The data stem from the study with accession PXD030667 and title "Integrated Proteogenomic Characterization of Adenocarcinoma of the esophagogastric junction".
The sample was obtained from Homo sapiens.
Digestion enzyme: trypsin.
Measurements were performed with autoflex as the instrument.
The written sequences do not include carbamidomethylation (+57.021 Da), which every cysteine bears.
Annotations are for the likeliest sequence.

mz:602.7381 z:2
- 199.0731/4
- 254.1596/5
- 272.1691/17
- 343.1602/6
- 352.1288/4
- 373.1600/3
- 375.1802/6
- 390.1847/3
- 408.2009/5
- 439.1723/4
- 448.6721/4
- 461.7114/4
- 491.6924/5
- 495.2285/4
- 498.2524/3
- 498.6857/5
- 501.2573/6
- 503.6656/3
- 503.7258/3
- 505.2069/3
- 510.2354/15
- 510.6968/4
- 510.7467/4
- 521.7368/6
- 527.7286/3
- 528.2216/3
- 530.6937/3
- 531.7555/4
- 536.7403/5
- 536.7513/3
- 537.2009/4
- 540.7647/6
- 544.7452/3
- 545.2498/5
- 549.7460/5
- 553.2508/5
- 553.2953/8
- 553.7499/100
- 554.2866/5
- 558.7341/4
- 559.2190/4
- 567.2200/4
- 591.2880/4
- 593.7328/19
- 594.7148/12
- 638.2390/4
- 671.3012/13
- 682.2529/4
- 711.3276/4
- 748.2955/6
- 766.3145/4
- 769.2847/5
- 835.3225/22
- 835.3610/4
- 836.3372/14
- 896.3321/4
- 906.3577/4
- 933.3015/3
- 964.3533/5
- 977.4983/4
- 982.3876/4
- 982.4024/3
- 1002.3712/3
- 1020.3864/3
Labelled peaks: p-H3PO4²⁺ 553.7499, b10-H3PO4 835.3225, p-H2O²⁺ 593.7328, y2 272.1691, y11-H3PO4²⁺ 510.2354, y7-H3PO4 671.3012, b9-H2O 748.2955, y7 769.2847, y2-H2O 254.1596, y10-H3PO4²⁺ 461.7114, y11²⁺ 559.2190, y10²⁺ 510.6968, y8 906.3577, y3 439.1723, y6 682.2529, b9 766.3145, y5 567.2200, b6-H2O 505.2069, b10 933.3015, y10 1020.3864, y10-H2O 1002.3712
What it could be: {"SPGGHSDGAS(+79.97)PR": "almost certain, 99%"}
Mods: phosphorylation on S10 | Formula: C44H70N17O21P | Monoisotopic mass: 1203.4670 Da | Intensity explained: 55% | From protein: Tensin-2 (TNS2, Q63HR2)